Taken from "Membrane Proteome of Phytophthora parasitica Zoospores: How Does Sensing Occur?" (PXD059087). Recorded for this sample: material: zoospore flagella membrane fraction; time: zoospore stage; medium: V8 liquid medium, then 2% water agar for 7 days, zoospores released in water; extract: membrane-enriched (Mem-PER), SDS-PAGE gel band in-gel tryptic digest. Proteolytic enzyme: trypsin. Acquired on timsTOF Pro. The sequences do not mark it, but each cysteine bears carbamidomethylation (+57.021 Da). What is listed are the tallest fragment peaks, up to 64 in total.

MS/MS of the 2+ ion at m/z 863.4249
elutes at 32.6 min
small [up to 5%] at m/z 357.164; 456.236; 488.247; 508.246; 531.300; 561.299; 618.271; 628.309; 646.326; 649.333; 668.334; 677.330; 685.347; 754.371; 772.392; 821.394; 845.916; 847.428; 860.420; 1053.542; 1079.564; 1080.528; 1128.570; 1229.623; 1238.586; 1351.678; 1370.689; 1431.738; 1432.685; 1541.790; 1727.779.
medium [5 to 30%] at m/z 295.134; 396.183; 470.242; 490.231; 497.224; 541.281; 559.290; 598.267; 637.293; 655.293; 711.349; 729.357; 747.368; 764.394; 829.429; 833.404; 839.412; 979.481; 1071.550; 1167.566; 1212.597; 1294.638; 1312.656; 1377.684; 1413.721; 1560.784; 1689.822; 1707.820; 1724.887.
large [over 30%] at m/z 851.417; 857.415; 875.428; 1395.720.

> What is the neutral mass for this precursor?
Take the m/z, subtract 1.00728, multiply what remains by 2, and you get 1724.835 Da.

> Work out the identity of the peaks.
295.134 y2; 396.183 y3; 497.224 y4; 598.267 y5; 655.293 y6; 754.371 y7; 851.417 y8; 979.481 y9; 1080.528 y10; 1167.566 y11; 1238.586 y12; 1351.678 y13; 488.247 b4; 559.290 b5; 646.326 b6; 747.368 b7; 875.428 b8; 1071.550 b10; 1128.570 b11; 1229.623 b12; 1431.738 b14; 637.293 y6-H2O; 833.404 y8-H2O; 470.242 b4-H2O; 541.281 b5-H2O; 628.309 b6-H2O; 729.357 b7-H2O; 857.415 b8-H2O; 1053.542 b10-H2O; 1212.597 b12-NH3; 1312.656 b13-H2O; 1413.721 b14-H2O; 1560.784 b15-H2O; 847.428 a8

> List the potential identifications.
WTSIASTQPVGTTTFE
Estimated confidence: 99%